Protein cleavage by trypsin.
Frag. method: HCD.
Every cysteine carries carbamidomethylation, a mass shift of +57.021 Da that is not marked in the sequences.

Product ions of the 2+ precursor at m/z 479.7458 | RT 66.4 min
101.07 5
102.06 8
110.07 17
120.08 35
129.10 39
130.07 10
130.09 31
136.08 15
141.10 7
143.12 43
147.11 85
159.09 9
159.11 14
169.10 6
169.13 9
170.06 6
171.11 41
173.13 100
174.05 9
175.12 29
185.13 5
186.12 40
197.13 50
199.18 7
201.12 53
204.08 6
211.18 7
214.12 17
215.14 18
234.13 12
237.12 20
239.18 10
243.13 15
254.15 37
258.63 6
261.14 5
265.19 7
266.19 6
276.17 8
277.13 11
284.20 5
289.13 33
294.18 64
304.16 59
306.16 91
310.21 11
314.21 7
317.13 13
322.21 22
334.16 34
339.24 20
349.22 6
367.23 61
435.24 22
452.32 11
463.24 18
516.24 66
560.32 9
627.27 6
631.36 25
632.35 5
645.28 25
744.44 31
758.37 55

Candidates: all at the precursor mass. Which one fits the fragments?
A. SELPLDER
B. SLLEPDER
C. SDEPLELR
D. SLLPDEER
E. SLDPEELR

Best fit: B

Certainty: 95%
Assignments: y1 = 175.12, y2 = 304.16, y4 = 516.24, y4²⁺ = 258.63, y5 = 645.28, y6 = 758.37, b2 = 201.12, b3 = 314.21, y5-H2O = 627.27, a2 = 173.13, immonium E = 102.06